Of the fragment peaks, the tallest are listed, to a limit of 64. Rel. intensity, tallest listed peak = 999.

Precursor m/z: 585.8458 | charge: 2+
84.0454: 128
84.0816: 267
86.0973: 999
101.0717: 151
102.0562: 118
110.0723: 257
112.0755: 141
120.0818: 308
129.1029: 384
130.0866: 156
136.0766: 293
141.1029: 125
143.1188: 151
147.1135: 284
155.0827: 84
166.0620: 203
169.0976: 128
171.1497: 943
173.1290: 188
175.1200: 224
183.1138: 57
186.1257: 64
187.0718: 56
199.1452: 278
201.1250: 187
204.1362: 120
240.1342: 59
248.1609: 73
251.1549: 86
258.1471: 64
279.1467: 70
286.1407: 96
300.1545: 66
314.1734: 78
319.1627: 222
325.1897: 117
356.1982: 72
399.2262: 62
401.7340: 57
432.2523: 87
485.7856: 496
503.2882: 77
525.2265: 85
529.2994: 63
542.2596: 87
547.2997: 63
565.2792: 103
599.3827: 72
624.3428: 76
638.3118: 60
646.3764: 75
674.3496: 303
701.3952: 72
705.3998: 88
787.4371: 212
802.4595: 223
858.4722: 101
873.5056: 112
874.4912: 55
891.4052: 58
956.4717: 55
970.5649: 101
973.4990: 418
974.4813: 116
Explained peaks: 86.0973 L/I immonium, 485.7856 y9^2, 129.1029 y1-18, 147.1135 y1, 84.0816 K-17 immonium, 802.4595 y7, 173.1290 a2, 201.1250 b2, 130.0866 y1-17, 84.0454 E-18 immonium, 102.0562 E immonium, 325.1897 internal PAK[Formyl], 873.5056 y8, 970.5649 y9, 646.3764 y6, 248.1609 y2, 300.1545 internal VAE, 547.2997 y5, 529.2994 y10^2, 399.2262 internal VAEV, 401.7340 y7^2, 183.1138 b2-18
Matches:
#1 ISPAK[Formyl]VAEVTK: 0.90
Modifications: formylation on K5
Error: +9.8 ppm
Intensity explained: 40%
Bonds covered: 8 of 10
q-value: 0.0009
Protein match: Hydroxymethylglutaryl-CoA lyase, mitochondrial (HMGCL, P35914)
Residues: 180-190
Species: Homo sapiens
Measured neutral mass: 1169.677 Da
Residues the ladder does not order: A7-V9

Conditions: The sample was taken from Homo sapiens. Sample conditions: material: kidney biopsy, formalin-fixed paraffin-embedded; clinical group: focal segmental glomerulosclerosis (children). For digestion, trypsin was used. Data were collected with HCD fragmentation on Q Exactive HF.